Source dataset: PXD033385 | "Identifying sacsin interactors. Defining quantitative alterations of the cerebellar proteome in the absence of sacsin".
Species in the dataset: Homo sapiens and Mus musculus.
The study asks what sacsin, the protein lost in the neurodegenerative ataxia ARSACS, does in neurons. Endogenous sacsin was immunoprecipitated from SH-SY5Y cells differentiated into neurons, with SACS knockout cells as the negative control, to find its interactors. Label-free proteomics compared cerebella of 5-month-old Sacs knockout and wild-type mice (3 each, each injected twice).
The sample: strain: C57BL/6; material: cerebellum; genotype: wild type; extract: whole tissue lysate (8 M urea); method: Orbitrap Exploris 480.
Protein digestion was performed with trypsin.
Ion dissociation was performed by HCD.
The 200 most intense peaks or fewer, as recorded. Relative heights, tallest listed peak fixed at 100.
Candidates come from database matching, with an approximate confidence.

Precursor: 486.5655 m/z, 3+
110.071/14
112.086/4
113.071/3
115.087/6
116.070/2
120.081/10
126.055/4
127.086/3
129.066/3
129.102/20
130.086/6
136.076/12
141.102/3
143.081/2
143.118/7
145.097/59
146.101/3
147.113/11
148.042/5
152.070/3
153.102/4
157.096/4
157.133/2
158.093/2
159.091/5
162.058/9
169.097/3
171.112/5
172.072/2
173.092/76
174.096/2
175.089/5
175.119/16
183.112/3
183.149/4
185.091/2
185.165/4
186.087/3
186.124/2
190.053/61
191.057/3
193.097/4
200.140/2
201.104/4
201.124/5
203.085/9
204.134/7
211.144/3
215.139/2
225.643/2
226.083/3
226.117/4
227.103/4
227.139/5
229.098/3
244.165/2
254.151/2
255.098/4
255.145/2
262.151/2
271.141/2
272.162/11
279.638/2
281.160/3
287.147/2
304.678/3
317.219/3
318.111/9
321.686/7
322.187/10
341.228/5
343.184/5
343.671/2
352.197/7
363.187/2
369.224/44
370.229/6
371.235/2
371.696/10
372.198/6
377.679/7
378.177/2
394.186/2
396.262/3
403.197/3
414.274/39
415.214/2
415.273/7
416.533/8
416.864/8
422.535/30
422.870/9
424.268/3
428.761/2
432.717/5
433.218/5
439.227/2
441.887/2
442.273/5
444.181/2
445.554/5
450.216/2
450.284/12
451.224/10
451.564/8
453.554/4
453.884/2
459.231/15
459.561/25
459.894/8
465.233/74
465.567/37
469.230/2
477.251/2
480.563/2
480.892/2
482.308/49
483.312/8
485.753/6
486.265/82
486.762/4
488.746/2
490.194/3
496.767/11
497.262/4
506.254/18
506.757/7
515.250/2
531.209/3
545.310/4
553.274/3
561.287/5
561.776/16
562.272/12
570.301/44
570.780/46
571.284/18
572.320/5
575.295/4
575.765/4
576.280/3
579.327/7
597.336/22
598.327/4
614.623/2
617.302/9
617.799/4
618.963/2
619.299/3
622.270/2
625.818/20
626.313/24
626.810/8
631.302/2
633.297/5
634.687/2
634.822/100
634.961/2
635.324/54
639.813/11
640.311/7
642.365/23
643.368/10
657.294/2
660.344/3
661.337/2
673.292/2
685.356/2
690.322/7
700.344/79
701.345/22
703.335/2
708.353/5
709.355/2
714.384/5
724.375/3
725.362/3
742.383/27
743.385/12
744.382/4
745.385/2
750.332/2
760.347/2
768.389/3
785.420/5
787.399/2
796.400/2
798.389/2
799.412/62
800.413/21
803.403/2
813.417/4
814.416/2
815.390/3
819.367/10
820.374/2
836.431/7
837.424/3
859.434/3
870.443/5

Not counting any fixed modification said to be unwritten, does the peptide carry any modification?
Yes, acetylation on the N-terminus and oxidation on M1.

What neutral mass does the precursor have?
Applying (m/z − 1.00728) × 3 yields 1456.675 Da.

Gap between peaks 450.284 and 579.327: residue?
That is a gap of 129.043, so it matches glutamate (E) (residue mass 129.043).

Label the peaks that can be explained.
634.822 y9++; 465.233 precursor-CH4SO+++; 190.053 b1; 635.324 y9++ M+1; 570.301 y8++; 465.567 precursor-CH4SO+++ M+1; 626.313 y9-NH3++; 129.102 y1-H2O; 625.818 y9-H2O++; 450.284 y3; 496.767 y7++; 147.113 y1; 120.081 imm(F); 162.058 a1; 626.810 y9-NH3++ M+1; 579.327 y4; 836.431 y6; 130.086 y1-NH3; 433.218 int(EFR); 255.098 b2-CH4SO; 112.086 imm(R-NH3); 281.160 y4-H2O++; 191.057 b1 M+1; 480.563 precursor-H2O+++; 622.270 b4; 225.643 y3++

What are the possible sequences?
(ac)-M(ox)EFRQEEFRK (99%)

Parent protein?
Vesicular glutamate transporter 1 (SLC17A7, Q9P2U7, Homo sapiens), residues 1 to 10 (other genes whose proteins hold it: 1).